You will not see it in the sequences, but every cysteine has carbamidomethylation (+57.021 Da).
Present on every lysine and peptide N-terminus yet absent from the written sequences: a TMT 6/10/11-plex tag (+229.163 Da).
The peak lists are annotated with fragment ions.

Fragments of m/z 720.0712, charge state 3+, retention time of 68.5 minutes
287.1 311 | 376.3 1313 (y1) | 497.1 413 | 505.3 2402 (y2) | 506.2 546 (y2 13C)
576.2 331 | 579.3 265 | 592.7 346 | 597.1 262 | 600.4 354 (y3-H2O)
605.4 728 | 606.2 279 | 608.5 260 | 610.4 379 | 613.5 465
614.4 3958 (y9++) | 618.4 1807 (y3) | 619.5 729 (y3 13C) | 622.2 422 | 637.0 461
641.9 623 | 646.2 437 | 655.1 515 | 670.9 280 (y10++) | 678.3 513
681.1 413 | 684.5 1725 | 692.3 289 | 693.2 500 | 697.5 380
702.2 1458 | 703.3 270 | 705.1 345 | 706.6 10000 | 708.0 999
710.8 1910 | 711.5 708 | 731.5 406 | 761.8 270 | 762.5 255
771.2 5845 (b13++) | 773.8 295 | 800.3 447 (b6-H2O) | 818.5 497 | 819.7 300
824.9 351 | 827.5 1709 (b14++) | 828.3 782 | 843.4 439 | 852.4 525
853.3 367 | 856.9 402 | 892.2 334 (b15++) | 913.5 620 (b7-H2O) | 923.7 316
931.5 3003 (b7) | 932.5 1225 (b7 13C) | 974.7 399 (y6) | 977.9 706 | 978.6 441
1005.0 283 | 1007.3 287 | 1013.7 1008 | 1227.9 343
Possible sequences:
1. DIDTGSIPGVDQLIEK - 90%
Chemical formula: C89[13C]8H162N20[15N]2O32 | Monoisotopic mass: 2157.1935 Da | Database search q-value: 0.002 | From protein: Cingulin-like protein 1 (CGNL1, Q0VF96) | Residues: 344-359 | Protein's organism: Homo sapiens | Precursor neutral mass: 2157.192 Da

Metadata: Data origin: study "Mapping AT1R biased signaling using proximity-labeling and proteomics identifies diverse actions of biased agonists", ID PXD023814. The origin of the sample is Homo sapiens. Cleaved with trypsin. The spectra were recorded with CID fragmentation. Low-resolution MS/MS; allow 0.5 m/z on fragment masses.